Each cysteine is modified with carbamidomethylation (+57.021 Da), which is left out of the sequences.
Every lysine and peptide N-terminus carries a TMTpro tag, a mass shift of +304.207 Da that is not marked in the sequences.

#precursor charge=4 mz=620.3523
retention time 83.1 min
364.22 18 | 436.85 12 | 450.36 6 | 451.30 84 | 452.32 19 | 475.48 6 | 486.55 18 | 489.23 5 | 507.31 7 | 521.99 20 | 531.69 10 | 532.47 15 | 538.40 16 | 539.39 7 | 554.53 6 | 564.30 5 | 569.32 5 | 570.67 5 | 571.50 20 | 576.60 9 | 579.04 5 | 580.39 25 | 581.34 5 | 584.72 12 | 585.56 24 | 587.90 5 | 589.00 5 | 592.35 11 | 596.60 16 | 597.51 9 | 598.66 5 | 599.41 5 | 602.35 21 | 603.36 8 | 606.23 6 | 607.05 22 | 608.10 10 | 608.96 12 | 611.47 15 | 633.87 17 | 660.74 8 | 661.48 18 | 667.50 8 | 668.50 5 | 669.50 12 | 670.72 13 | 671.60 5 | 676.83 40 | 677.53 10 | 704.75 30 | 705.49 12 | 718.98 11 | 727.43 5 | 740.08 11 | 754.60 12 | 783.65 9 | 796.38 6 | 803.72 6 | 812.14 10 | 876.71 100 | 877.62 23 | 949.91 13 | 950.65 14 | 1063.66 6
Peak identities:
- 451.30: y1
- 580.39: y2
- 727.43: y3
- 364.22: y3^2
- 569.32: y7^2
- 669.50: y9^2
- 718.98: y10^2
- 754.60: y11^2
- 607.05: b10^2
- 740.08: b12^2
- 783.65: b13^2
- 812.14: b14^2
- 876.71: b15^2
- 949.91: b16^2
- 571.50: b9^2 or b3-H2O
- 452.32: y1 13C
- 581.34: y2 13C
Candidate peptides:
1. ANVVALVAVAEHSGEFEK, 0.99
Mods: only the fixed ones
Mass error: +1.0 ppm
Bonds covered: 11 of 17
Source protein: Deoxyribonuclease TATDN3 (TATDN3, Q17R31)
Measured neutral mass: 2477.380 Da

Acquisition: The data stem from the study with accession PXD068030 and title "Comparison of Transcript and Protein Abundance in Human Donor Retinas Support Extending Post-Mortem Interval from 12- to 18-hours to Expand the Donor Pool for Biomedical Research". Organism: Homo sapiens. The sample: material: retina (macular punch inferior to fovea); mixed in multiplex: post-mortem interval 12 h and 18 h, 7 donors; fraction: high pH fraction 29% acetonitrile. Proteins were digested with trypsin. For these measurements the instrument was Orbitrap Eclipse and fragmentation was done by CID. Fragments were measured at unit resolution, so match them within 0.5 m/z.